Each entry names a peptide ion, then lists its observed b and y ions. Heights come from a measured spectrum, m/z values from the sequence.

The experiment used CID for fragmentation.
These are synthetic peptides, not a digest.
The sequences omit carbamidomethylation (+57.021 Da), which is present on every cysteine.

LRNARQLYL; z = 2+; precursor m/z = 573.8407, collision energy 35
  270.19  3 b(2)
  295.17  6 y(2)
  306.19  5 b(5)++
  370.22  6 b(6)++
  384.24  2 b(3)
  426.76  5 b(7)++
  455.27  2 b(4)
  508.29  9 b(8)++
  517.30  100 y(8)++
  611.37  3 b(5)
  692.41  1 y(5)
  763.45  4 y(6)
  877.49  10 y(7)

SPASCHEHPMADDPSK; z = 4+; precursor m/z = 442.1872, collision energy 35
  147.11  1 y(1)
  185.09  5 b(2)
  234.14  1 y(2)
  256.13  1 b(3)
  331.20  53 y(3)
  378.82  3 b(10)+++
  402.50  3 b(11)+++
  421.85  3 y(11)+++
  430.69  42 y(8)++
  453.68  21 b(8)++
  475.20  1 y(12)+++
  479.18  100 b(13)+++
  502.21  2 b(9)++
  504.21  4 y(13)+++
  527.89  64 y(14)+++
  540.55  1 b(15)+++
  560.24  41 y(15)+++
  567.73  3 b(10)++
  603.24  3 b(11)++
  632.29  8 y(6)
  660.76  5 b(12)++
  718.27  5 b(13)++
  755.81  1 y(13)++

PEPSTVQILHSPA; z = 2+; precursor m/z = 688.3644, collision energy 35
  227.10  12 b(2)
  274.14  4 y(3)
  411.19  9 b(4)
  483.27  1 y(9)++
  512.24  4 b(5)
  524.28  14 y(5)
  551.80  2 b(10)++
  575.32  100 y(11)++
  595.31  17 b(11)++
  611.30  7 b(6)
  637.37  10 y(6)
  639.84  4 y(12)++
  643.84  43 b(12)++
  739.36  7 b(7)
  765.43  12 y(7)
  852.45  11 b(8)
  864.49  7 y(8)
  965.53  14 b(9)
  1052.57  3 y(10)
  1102.59  11 b(10)
  1149.63  61 y(11)
  1189.62  17 b(11)
  1278.67  1 y(12)

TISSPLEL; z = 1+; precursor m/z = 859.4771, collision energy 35
  261.14  1 y(2)
  374.23  1 y(3)
  471.28  100 y(4)
  486.26  1 b(5)
  558.31  26 y(5)
  599.34  9 b(6)
  645.35  41 y(6)
  728.38  46 b(7)

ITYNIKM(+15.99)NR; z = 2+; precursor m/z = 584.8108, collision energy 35
  175.12  3 y(1)
  215.14  7 b(2)
  289.16  5 y(2)
  339.19  3 y(5)++
  378.20  3 b(3)
  396.21  11 y(6)++
  436.20  24 y(3)
  477.74  100 y(7)++
  492.25  17 b(4)
  528.27  73 y(8)++
  564.29  56 y(4)
  605.33  11 b(5)
  677.38  24 y(5)
  733.42  3 b(6)
  791.42  24 y(6)
  880.46  4 b(7)
  954.48  28 y(7)
  994.50  4 b(8)
  1055.53  1 y(8)

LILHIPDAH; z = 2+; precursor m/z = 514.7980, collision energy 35
  156.08  15 y(1)
  227.18  82 b(2)
  295.70  2 b(5)++
  340.26  5 b(3)
  342.14  3 y(3)
  345.17  31 y(6)++
  401.74  100 b(7)++
  439.19  69 y(4)
  458.26  8 y(8)++
  477.32  29 b(4)
  552.28  43 y(5)
  590.40  66 b(5)
  687.46  1 b(6)
  689.34  41 y(6)
  802.48  87 b(7)
  873.52  20 b(8)

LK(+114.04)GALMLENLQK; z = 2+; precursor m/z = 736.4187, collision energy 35
  275.17  2 y(2)
  356.23  16 b(2)
  388.26  3 y(3)
  413.25  5 b(3)
  484.29  10 b(4)
  485.77  2 b(8)++
  502.30  14 y(4)
  542.79  1 b(9)++
  597.37  16 b(5)
  599.34  3 b(10)++
  631.34  16 y(5)
  663.37  2 b(11)++
  679.88  29 y(11)++
  728.41  19 b(6)
  744.43  15 y(6)
  841.50  11 b(7)
  875.47  30 y(7)
  970.54  10 b(8)
  988.55  24 y(8)
  1059.59  9 y(9)
  1084.58  4 b(9)
  1116.61  100 y(10)
  1197.67  8 b(10)
  1325.72  5 b(11)

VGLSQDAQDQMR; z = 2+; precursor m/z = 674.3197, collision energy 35
  270.18  7 b(3)
  306.16  21 y(2)
  357.21  10 b(4)
  374.67  4 y(6)++
  434.22  51 y(3)
  485.27  18 b(5)
  496.22  12 y(8)++
  539.73  20 y(9)++
  549.24  70 y(4)
  596.27  56 y(10)++
  600.30  41 b(6)
  624.79  39 y(11)++
  748.34  73 y(6)
  799.39  17 b(8)
  863.37  100 y(7)
  914.42  32 b(9)
  991.43  43 y(8)
  1042.48  8 b(10)
  1078.46  61 y(9)
  1173.52  50 b(11)
  1191.54  8 y(10)
  1248.56  2 y(11)